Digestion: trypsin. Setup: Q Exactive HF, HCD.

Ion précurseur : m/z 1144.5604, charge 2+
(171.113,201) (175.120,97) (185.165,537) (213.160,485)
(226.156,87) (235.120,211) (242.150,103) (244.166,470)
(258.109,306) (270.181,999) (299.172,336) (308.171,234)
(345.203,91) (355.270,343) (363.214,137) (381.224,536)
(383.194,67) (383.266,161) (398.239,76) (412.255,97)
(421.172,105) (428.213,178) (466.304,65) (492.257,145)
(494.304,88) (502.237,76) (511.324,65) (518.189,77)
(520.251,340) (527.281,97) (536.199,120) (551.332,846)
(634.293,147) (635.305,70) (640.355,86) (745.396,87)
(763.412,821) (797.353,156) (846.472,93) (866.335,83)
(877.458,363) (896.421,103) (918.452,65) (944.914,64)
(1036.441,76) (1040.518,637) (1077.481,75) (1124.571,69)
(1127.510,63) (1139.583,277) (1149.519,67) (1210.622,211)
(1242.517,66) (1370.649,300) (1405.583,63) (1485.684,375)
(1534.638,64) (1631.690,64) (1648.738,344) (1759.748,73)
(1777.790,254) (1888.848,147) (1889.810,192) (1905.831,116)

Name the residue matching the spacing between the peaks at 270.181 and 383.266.
The distance between the peaks is 113.085, which fits the residue mass of leucine or isoleucine (L/I), 113.084.

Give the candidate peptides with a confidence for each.
VIGIQEYDC(cam)AVYNPDGIHPK
Confidence: confident
Close rivals: -

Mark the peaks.
int. IG: 171.11
a2: 185.17
b2: 213.16
y2-H2O: 226.16
int. HP: 235.12
int. IQ: 242.15
y2: 244.17
int. QE: 258.11
b3: 270.18
int. GIQ: 299.17
int. GIH: 308.17
a4: 355.27
y3-H2O: 363.21
y3: 381.22
int. PDGI: 383.19
b4: 383.27
int. IGIQ: 412.26
int. QEY: 421.17
int. GIQE: 428.21
y4: 494.30
b5: 511.32
int. PDGIH: 520.25
int. QEYD: 536.20
y5: 551.33
y7-H2O: 745.40
y7: 763.41
y8: 877.46
b8: 918.45
y16-NH3++: 944.91
y9: 1040.52
y10: 1139.58
b10: 1149.52
y11: 1210.62
y12: 1370.65
y13: 1485.68
y14: 1648.74
y15: 1777.79
y16: 1905.83

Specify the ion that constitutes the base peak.
The peak at m/z 270.181 comes from b3, that is, the first 3 residues (VIG), charge 1+.

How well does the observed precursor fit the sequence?
Error +5.2 ppm vs. calculated m/z 1144.5544.